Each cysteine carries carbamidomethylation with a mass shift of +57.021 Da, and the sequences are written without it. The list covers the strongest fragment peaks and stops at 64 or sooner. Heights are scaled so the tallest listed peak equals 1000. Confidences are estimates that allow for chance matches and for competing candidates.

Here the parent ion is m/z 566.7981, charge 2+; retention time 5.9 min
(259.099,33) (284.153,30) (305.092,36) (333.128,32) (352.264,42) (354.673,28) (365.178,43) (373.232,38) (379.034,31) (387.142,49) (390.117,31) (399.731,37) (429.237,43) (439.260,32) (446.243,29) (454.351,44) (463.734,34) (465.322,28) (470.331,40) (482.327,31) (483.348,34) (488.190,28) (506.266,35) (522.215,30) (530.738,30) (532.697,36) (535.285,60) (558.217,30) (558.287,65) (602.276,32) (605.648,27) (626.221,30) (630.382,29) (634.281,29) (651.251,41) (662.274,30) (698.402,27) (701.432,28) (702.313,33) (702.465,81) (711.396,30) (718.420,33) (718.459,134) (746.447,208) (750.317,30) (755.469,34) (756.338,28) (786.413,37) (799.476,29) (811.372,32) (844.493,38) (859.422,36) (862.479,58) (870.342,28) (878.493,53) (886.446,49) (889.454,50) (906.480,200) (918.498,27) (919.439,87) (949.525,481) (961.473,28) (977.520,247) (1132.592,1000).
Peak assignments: 387.142 [y3] | 488.190 [y4] | 558.287 [prec-NH3^2] | 651.251 [y5] | 718.459 [a6] | 746.447 [b6] | 889.454 [b7-NH3] | 906.480 [b7] | 949.525 [a8] | 977.520 [b8] | 1132.592 [prec]
First choice: RVILYTCAH, probability 0.99
PTMs: only the fixed ones
Chemical formula: C50H81N15O13S
Calculated monoisotopic mass: 1131.5859 Da
Precursor mass error: -3.8 ppm
Matched intensity: 57%
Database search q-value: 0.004
Source protein: Cilia- and flagella-associated protein 251 (Cfap251, E9Q743)
Protein's organism: Mus musculus
Order taken from the database: R1-L4

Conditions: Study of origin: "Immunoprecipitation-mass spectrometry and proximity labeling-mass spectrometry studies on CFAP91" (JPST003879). Species: Mus musculus. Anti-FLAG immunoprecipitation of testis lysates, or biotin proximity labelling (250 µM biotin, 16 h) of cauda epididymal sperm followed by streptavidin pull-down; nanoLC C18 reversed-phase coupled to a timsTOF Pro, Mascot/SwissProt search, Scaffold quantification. Sample details: method: nanoLC-MS/MS, timsTOF Pro. Protease used: trypsin.